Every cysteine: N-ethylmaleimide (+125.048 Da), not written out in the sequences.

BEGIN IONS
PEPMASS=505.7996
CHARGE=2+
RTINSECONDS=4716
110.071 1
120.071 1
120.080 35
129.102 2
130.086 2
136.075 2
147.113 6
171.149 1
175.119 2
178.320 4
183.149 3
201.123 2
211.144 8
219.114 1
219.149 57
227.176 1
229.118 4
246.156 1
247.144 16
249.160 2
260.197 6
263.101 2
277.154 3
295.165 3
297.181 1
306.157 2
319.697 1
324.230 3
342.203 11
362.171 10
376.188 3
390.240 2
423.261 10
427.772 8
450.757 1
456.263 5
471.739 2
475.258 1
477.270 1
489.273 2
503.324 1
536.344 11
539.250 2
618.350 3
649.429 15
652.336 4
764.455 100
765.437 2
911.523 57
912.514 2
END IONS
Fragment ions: 147.113 -> y1+, 260.197 -> y2+, 423.261 -> y3+, 536.344 -> y4+, 649.429 -> y5+, 764.455 -> y6+, 911.523 -> y7+, 456.263 -> y7++, 247.144 -> b2+, 362.171 -> b3+, 475.258 -> b4+, 129.102 -> y1-H2O+, 130.086 -> y1-NH3+, 219.149 -> a2+, 201.123 -> internal DI-CO, 227.176 -> internal IL, 229.118 -> internal DI, 249.160 -> internal LY-CO, 263.101 -> internal FD, 277.154 -> internal LY, 342.203 -> internal DIL, 376.188 -> internal FDI, 390.240 -> internal ILY, 489.273 -> internal FDIL, 503.324 -> internal ILYI, 120.080 -> immonium F, 136.075 -> immonium Y
Matches:
#1 VFDILYIK (prob. 99%)
Modifications: none; Monoisotopic mass: 1009.5848 Da; Intensity explained: 87%; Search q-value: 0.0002; Neutral mass: 1009.585 Da

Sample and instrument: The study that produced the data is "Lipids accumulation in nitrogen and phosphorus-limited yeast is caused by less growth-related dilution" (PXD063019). Species listed for the study: Yarrowia lipolytica and Rhodotorula toruloides. Conditions of this sample: strain: IFO0880; material: cells; method: label-free data-dependent acquisition, Orbitrap Fusion Lumos. The protein sample was treated with trypsin for digestion. Fragmentation: HCD.